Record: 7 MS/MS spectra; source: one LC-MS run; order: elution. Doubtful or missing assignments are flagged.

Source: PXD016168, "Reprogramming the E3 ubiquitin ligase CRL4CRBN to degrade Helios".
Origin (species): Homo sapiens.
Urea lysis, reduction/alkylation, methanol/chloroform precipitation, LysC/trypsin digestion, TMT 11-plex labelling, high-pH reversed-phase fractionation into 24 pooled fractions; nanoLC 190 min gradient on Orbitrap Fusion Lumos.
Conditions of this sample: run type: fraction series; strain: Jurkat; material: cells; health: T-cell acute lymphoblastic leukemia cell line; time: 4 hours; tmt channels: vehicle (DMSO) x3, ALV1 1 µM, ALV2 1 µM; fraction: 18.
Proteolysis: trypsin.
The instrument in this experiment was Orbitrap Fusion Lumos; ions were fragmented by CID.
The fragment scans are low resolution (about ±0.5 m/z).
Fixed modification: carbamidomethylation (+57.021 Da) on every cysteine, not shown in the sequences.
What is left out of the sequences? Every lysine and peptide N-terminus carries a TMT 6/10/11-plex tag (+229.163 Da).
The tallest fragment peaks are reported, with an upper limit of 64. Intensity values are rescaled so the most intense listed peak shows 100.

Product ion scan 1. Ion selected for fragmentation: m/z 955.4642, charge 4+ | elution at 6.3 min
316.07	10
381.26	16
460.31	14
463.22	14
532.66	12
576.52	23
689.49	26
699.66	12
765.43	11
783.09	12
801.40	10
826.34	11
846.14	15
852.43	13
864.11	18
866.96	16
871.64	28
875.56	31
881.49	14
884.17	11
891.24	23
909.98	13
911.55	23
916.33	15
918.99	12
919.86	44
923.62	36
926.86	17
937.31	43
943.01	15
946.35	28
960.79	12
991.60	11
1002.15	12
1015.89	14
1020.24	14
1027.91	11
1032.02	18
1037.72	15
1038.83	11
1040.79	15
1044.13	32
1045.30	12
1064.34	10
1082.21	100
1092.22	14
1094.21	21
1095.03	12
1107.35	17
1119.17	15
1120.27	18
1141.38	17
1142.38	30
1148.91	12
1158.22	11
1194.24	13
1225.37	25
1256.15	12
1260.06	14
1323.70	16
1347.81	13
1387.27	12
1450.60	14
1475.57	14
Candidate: none found

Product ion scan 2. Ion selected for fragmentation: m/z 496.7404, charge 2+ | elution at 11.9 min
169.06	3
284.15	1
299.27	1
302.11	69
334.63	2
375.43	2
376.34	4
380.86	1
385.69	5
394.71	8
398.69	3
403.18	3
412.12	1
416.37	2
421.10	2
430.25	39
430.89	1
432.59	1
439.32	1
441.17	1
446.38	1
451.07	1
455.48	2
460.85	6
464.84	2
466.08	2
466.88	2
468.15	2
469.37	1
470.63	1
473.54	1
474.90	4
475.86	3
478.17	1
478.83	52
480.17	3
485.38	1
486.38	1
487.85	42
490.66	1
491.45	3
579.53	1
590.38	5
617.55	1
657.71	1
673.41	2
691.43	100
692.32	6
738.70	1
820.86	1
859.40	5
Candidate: no reliable match

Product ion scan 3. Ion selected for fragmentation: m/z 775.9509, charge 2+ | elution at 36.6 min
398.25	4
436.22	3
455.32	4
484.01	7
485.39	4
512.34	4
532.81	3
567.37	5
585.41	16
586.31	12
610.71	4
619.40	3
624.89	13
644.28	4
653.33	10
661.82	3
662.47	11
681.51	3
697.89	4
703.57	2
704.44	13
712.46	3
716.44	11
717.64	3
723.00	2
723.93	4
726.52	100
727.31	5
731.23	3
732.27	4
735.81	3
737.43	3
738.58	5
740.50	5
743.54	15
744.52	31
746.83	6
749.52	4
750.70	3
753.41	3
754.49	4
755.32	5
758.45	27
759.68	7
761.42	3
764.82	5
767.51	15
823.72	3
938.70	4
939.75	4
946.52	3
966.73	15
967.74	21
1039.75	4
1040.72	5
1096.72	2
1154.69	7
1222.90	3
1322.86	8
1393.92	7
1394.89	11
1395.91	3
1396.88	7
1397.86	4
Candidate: no reliable match

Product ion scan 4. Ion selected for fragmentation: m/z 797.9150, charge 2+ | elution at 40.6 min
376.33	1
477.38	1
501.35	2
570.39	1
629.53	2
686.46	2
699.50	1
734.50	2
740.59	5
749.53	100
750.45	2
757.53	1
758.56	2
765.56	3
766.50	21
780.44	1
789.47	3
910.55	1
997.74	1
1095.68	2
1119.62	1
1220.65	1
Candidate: unknown

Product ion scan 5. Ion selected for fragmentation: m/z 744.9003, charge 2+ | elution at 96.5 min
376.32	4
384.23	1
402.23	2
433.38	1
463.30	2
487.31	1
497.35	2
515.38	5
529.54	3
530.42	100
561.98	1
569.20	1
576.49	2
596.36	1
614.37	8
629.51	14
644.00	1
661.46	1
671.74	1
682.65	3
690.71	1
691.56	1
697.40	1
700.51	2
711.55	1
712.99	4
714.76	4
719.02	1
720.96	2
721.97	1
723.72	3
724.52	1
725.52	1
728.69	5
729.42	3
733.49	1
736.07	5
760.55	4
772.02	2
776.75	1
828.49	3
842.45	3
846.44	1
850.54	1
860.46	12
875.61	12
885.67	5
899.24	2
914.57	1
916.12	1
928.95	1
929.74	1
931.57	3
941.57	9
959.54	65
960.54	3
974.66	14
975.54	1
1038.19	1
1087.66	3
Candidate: no reliable match

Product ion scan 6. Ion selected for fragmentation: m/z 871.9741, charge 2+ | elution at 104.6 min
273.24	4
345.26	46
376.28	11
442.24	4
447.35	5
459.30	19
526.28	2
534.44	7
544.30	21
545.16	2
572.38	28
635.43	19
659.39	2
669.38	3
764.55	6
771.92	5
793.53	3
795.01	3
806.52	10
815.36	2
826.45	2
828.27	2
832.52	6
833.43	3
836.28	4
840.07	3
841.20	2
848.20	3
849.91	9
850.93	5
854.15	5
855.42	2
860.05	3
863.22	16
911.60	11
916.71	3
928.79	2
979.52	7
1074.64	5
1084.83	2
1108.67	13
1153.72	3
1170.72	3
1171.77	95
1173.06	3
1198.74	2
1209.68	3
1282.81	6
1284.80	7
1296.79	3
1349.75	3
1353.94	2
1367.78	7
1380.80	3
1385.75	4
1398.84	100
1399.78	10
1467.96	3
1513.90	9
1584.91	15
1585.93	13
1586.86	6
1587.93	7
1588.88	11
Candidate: unknown

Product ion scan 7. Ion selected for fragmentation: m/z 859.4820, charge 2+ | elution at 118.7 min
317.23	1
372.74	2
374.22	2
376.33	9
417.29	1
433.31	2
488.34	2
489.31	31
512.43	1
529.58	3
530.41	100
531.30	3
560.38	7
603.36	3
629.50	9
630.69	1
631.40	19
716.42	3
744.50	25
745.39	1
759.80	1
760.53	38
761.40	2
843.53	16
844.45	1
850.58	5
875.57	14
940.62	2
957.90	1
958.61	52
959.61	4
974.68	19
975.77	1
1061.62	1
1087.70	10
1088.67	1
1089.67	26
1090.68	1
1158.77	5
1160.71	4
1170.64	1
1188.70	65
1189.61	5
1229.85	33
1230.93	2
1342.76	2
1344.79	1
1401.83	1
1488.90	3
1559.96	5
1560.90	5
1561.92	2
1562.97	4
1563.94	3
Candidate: unassigned